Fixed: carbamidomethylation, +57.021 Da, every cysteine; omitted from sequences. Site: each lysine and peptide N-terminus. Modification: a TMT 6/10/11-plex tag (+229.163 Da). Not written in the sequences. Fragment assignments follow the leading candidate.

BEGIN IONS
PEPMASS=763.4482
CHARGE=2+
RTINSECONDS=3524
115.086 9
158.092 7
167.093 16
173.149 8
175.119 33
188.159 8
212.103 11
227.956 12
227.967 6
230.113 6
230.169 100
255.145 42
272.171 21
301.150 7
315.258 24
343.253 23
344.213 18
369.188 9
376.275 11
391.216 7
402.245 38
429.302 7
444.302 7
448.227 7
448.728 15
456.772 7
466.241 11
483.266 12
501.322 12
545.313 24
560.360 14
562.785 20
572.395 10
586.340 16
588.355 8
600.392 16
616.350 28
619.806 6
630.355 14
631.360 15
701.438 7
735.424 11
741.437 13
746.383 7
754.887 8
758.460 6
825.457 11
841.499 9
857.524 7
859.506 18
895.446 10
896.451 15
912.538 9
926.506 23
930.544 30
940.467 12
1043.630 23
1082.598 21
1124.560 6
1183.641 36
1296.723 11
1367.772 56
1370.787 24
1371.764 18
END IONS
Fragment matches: 158.092 is y1-NH3+, 175.119 is y1+, 212.103 is int. GTA-H2O, 230.113 is int. GTA, 230.169 is intact tag, 255.145 is y2-NH3+, 272.171 is y2+, 315.258 is a1+, 343.253 is b1+, 369.188 is y3-NH3+, 444.302 is b2+, 466.241 is y4-NH3+, 483.266 is y4+, 501.322 is b3+, 572.395 is a4+, 600.392 is b4+, 701.438 is b5+, 758.460 is b6+, 825.457 is y8+, 841.499 is b7-H2O+, 859.506 is b7+, 912.538 is b8-H2O+, 926.506 is y9+, 930.544 is b8+, 1043.630 is b9+, 1082.598 is y11+, 1183.641 is y12+
Top hit: LTGVTGTALPNPR
Assignment confidence: firm, 99%
Alternatives: none
Calculated mass: 1524.8827 Da | Precursor error: -0.5 ppm | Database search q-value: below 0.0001 | Protein match: LD42267p (Dmel\CG10211, Q9VJ80) | Species: Drosophila melanogaster | Observed mass: 1524.882 Da | Order not fixed by the main ion series: P10-N11

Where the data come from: The sample was sourced from Drosophila melanogaster. 18-24 h embryos lysed in NP40 buffer; anti-HA magnetic bead IP; methanol/chloroform precipitation, trypsin digestion, TMT10plex labelling, pooled; MudPIT (C18/SCX) nanoLC-MS/MS with data-dependent HCD on Orbitrap. Sample conditions: material: embryos; time: 18-24 h after egg laying; extract: anti-HA immunoprecipitation; mixed conditions: BRWD3-HA IP and Oregon-R control IP, 3 replicates each. Protease: trypsin. Instrument = Orbitrap Fusion; fragmentation = HCD.